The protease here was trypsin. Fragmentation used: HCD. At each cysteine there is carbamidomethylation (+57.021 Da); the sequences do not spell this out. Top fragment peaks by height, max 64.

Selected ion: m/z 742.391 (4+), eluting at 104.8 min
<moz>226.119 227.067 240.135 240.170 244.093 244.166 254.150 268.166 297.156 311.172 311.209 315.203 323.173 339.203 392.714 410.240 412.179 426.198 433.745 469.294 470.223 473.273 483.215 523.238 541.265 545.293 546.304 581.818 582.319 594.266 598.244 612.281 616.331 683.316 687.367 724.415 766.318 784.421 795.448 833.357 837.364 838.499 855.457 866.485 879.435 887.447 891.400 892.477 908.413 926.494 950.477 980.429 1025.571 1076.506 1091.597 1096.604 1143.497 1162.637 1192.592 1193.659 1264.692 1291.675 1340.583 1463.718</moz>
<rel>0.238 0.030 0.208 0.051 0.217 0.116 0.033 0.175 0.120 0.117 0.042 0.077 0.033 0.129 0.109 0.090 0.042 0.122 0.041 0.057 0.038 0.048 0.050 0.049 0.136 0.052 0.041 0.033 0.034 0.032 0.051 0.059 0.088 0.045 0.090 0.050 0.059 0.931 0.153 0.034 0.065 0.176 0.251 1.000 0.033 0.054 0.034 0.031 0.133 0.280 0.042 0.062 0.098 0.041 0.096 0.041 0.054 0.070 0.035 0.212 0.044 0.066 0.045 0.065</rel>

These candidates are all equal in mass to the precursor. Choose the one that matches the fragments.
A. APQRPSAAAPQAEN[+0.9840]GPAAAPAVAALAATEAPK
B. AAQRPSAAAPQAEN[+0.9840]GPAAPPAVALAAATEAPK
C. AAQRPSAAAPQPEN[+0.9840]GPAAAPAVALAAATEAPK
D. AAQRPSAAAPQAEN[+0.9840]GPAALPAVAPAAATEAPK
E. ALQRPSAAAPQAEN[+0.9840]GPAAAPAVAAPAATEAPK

Answer: E
Matched b and y ions stand at 7 for A, 6 for B, 6 for C, 11 for D and 24 for E.

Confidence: secure, 99%
Matched peaks:
m/z 244.17: y2
m/z 315.20: y3
m/z 545.29: y5
m/z 616.33: y6
m/z 687.37: y7
m/z 784.42: y8
m/z 392.71: y8(2+)
m/z 855.46: y9
m/z 926.49: y10
m/z 1025.57: y11
m/z 1096.60: y12
m/z 1193.66: y13
m/z 1264.69: y14
m/z 724.42: b7
m/z 795.45: b8
m/z 866.49: b9
m/z 433.75: b9(2+)
m/z 1091.60: b11
m/z 546.30: b11(2+)
m/z 1162.64: b12
m/z 581.82: b12(2+)
m/z 1291.68: b13
m/z 1463.72: b15
m/z 887.45: b19(2+)
m/z 1192.59: y27-NH3(2+)
m/z 226.12: internal PQ
m/z 240.14: internal AAP
m/z 268.17: internal PAV
m/z 297.16: internal APQ
m/z 311.17: internal AAAP
m/z 339.20: internal APAV
m/z 410.24: internal PAVAA
m/z 426.20: internal PQAE
m/z 470.22: internal PAATE
m/z 541.27: internal PAATEA
m/z 598.24: internal PQAEN[+0.9840]G
m/z 582.32: b12(2+) isotope